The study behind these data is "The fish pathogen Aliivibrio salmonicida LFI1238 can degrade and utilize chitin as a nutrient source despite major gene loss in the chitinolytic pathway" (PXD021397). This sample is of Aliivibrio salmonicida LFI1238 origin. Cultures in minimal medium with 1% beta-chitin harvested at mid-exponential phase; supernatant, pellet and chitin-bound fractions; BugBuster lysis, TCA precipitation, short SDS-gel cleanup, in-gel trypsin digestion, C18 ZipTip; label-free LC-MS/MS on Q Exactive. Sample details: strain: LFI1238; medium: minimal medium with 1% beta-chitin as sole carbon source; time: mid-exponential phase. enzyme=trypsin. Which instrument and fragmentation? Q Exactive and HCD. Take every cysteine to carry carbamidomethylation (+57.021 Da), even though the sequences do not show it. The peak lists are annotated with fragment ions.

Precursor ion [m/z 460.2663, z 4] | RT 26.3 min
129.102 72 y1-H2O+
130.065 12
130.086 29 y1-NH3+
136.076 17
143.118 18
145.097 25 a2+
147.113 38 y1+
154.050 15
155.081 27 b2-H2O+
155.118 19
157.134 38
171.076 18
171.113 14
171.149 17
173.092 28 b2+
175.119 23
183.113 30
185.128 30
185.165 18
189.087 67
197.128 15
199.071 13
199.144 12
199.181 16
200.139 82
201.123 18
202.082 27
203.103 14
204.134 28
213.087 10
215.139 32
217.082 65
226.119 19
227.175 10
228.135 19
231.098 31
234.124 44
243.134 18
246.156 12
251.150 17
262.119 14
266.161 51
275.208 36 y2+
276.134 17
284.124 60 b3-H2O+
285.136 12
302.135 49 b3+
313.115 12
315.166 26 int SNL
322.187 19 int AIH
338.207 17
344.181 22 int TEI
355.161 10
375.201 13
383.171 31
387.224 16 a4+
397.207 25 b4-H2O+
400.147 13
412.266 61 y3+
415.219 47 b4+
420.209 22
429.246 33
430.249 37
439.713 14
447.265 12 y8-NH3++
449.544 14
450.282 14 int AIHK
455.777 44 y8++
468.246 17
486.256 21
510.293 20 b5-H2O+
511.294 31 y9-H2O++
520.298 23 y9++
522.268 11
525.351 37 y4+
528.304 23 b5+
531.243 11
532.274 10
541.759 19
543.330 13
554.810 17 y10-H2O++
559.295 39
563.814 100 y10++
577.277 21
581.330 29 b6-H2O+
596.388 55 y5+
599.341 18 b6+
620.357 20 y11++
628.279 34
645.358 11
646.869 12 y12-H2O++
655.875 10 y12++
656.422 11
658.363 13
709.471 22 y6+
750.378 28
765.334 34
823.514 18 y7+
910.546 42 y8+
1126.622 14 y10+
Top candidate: ATEILALSESNLAIHKK (confident, 99%)
Formula: C81H140N22O26 | Error: +2.8 ppm | Bond coverage: 15 of 16 | Protein match: Outer membrane efflux protein (VSAL_II0019, B6EQ11) | Protein positions: 144-160 | Species: Aliivibrio salmonicida | Precursor neutral mass: 1837.036 Da | Residues the ladder does not order: A1-T2